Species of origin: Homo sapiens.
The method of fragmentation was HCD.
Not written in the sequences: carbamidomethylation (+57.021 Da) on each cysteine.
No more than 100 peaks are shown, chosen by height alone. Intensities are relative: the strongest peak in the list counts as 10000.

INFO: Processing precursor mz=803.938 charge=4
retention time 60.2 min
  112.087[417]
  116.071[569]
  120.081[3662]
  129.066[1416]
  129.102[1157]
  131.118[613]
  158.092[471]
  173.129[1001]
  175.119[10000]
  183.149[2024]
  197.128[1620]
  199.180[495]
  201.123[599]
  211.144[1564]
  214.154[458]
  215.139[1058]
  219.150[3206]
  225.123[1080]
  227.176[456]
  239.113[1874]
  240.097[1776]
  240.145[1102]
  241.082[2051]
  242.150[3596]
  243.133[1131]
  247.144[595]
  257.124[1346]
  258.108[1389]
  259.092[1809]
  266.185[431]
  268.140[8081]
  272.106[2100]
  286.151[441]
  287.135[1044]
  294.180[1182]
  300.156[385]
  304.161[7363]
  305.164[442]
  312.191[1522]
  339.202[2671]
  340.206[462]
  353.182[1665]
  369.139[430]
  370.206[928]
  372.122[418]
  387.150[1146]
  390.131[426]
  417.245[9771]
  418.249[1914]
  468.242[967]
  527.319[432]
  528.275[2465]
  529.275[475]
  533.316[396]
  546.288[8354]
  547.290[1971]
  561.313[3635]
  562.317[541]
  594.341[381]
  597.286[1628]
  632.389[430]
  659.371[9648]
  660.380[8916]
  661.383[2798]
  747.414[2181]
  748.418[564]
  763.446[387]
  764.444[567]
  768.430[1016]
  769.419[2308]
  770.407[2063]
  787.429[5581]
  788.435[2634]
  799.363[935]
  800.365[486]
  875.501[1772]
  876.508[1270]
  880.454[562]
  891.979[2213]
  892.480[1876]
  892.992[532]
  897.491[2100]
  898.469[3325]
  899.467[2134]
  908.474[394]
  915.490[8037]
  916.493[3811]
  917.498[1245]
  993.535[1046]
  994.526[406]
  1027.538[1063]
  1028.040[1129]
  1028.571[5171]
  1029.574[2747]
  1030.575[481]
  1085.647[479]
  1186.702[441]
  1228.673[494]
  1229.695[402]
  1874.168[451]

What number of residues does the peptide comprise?
The peptide is 28 residues long.

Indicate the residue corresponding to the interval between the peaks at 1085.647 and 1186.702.
The step is 101.055; threonine (T) has residue mass 101.048 and matches it.

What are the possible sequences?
{"(pyro)-QRPPVVSKPLTPLQEEMASLLQQIEIER": "confident, 99%"}

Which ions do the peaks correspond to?
- 175.12: y1
- 304.16: y2
- 417.25: y3
- 546.29: y4
- 659.37: y5
- 787.43: y6
- 915.49: y7
- 1028.57: y8
- 268.14: b2
- 561.31: b5
- 747.41: b7
- 875.50: b8
- 1085.65: b10
- 1186.70: b11
- 158.09: y1-NH3
- 286.15: y2-H2O
- 287.14: y2-NH3
- 528.28: y4-H2O
- 769.42: y6-H2O
- 770.41: y6-NH3
- 898.47: y7-NH3
- 1027.54: b19-H2O^2
- 240.15: a2
- 533.32: a5
- 173.13: internal SL-CO
- 183.15: internal PL-CO
- 197.13: internal PV
- 199.18: internal LL-CO
- 201.12: internal SL
- 211.14: internal PL
- 214.15: internal LQ-CO
- 215.14: internal LT
- 225.12: internal IE-H2O
- 227.18: internal LL
- 240.10: internal QE-H2O
- 241.08: internal EE-H2O
- 242.15: internal LQ
- 243.13: internal IE
- 257.12: internal QQ
- 258.11: internal QE
- 259.09: internal EE
- 294.18: internal PPV
- 312.19: internal PLT
- 339.20: internal PLQ
- 369.14: internal QEE-H2O
- 370.21: internal LQQ
- 372.12: internal EEM-H2O
- 387.15: internal QEE
- 390.13: internal EEM
- 468.24: internal PLQE
- 597.29: internal PLQEE
- 112.09: immonium R-NH3
- 305.16: y2+i
- 340.21: internal PLQ+i
- 418.25: y3+i
- 529.28: y4-H2O+i
- 547.29: y4+i
- 562.32: b5+i
- 748.42: b7+i
- 788.44: y6+i
- 876.51: b8+i
- 899.47: y7-NH3+i
- 916.49: y7+i
- 917.50: y7+2i
- 1028.04: b19-H2O^2+i
- 1029.57: y8+i
- 1030.58: y8+2i